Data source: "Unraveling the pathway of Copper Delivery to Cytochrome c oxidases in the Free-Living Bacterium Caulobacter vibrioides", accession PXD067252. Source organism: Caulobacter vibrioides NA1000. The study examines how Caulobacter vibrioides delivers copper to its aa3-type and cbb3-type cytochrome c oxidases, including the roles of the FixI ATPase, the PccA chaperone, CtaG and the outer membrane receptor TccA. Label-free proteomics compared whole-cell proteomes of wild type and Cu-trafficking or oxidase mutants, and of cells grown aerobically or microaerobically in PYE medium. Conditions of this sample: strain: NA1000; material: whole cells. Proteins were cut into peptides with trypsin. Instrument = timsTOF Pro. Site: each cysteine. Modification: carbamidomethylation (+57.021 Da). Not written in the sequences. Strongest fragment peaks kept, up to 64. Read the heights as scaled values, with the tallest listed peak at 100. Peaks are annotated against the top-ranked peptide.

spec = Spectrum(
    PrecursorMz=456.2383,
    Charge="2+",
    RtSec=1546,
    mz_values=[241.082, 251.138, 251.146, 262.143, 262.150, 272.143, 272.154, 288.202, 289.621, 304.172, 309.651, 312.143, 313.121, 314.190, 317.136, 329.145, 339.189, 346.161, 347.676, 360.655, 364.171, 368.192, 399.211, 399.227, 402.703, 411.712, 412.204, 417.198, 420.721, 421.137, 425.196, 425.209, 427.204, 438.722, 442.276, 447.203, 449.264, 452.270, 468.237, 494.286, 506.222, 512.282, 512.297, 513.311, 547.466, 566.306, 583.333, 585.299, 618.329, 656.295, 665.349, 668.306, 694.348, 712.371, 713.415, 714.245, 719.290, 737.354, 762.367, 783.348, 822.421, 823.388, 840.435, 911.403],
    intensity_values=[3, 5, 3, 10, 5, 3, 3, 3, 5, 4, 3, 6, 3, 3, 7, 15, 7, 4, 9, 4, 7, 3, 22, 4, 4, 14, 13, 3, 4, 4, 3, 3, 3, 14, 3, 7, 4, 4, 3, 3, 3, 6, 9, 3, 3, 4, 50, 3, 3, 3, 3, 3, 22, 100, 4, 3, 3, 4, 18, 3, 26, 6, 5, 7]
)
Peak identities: 262.150 [y2 +SR], 399.211 [y3 +H], 512.297 [y4 +I], 583.333 [y5 +A], 712.371 [y6 +E], 840.435 [y7 +Q], 420.721 [y7++], 329.145 [b3 +AQE], 737.354 [b7], 494.286 [y4-H2O], 566.306 [y5-NH3], 822.421 [y7-H2O], 411.712 [y7-H2O++], 412.204 [y7-NH3++]
Top candidate: AQEAIHSR (confidence 99%)
PTMs: none
Molecular formula: C37H62N14O13
Calculated mass: 910.4621 Da
Error: -0.0 ppm
Intensity explained: 53%
Backbone bonds with an ion: 7 of 7
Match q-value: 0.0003
Protein match: Metal-dependent hydrolase (CCNA_01406, A0A0H3C6G1)
Residues: 82-89
Taxon: Caulobacter vibrioides
Precursor neutral mass: 910.462 Da
Specificity: one end was not made by the enzyme
Residues the ladder does not order: none